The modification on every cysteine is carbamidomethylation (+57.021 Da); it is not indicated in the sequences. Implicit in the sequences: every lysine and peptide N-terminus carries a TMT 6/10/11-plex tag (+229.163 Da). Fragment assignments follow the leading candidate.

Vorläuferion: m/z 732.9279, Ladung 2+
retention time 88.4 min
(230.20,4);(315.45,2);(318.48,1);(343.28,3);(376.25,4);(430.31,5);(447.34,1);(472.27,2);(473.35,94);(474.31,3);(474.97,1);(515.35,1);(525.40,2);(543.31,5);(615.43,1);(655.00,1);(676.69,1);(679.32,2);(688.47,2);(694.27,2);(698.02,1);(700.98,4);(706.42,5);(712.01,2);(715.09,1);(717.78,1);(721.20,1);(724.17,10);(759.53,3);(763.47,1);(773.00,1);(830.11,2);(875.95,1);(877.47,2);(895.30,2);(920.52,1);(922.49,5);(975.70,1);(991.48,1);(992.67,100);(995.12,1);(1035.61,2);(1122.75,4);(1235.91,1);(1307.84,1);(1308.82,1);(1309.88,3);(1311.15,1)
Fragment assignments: 376.25 y1+; 473.35 y2+; 759.53 y5+; 922.49 y6+; 1122.75 y8+; 343.28 b1+; 430.31 b2+; 543.31 b3+; 706.42 b4+; 763.47 b5+; 877.47 b6+; 992.67 b7+; 688.47 b4-H2O+; 724.17 precursor-H2O++; 474.31 y2+ M+1
Sequence: LSIYGNDPK, probability 99%
Precursor error: +1.6 ppm | Explained intensity: 83% | Bonds covered: 8 of 8 | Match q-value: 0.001 | Source protein: AMP deaminase (PAPYR_3550, A0ABQ8UMY7) | Precursor neutral mass: 1463.841 Da

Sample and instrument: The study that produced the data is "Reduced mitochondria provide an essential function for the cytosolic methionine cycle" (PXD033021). This sample is of Paratrimastix pyriformis origin. Conditions of this sample: material: cells; tmt channels: differential centrifugation subcellular fractions (LOPIT). The digestion used trypsin. Run on Orbitrap Fusion, fragmented with CID. Fragment m/z values are accurate only to about 0.5.